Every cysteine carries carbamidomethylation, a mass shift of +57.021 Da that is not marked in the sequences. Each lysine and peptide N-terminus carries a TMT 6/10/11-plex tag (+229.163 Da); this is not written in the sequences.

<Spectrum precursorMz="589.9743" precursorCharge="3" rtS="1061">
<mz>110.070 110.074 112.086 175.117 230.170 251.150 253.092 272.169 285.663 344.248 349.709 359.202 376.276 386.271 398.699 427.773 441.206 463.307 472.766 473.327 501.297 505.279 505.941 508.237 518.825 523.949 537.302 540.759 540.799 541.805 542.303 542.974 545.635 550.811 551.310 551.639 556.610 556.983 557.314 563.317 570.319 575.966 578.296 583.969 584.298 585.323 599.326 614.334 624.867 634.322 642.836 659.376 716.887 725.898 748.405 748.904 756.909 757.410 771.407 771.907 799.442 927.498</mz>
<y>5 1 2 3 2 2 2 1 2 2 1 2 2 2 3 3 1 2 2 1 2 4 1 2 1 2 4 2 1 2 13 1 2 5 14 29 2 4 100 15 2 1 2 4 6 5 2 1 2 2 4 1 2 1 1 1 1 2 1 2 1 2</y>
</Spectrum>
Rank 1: RDS[Phospho]GVGASLTRPSR, probability 99%
Molecular formula: C66[13C]4H124N24[15N]O26P; Monoisotopic mass: 1766.8992 Da; Precursor error: +1.1 ppm; Cleavages seen: 7 of 13; Protein match: StAR-related lipid transfer (START) domain-containing 8 (stard8, B0S5B4)
Explained peaks: parent-H3PO4+++ 557.31, y(11)-NH3++ 542.30, parent-NH3+++ 584.30, y(12)-H3PO4++ 585.32, y(11)++ 550.81, parent-H2O+++ 583.97, y(13)-H3PO4++ 642.84, y(1) 175.12, b(2) 501.30, whole tag 230.17, b(3)-H3PO4++ 285.66, y(11)-H2O++ 541.81, b(1) 386.27, y(3) 359.20, immonium R-NH3 112.09, y(9)-NH3 927.50, b(3)-H3PO4 570.32, y(9)++ 472.77, y(5)-NH3 599.33, b(2)++ 251.15, b(13)-H3PO4++ isotope 748.90, b(13)-H3PO4++ 748.41, b(6)++ 441.21, y(7)-NH3 799.44

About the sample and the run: The sample was prepared from Danio rerio. Conditions of this sample: material: liver; extract: IMAC phosphopeptide enrichment; tmt mix: wild type and elovl6 knockout livers. Digestion: trypsin. The fragmentation method was HCD, and the measurements were made on Q Exactive Plus.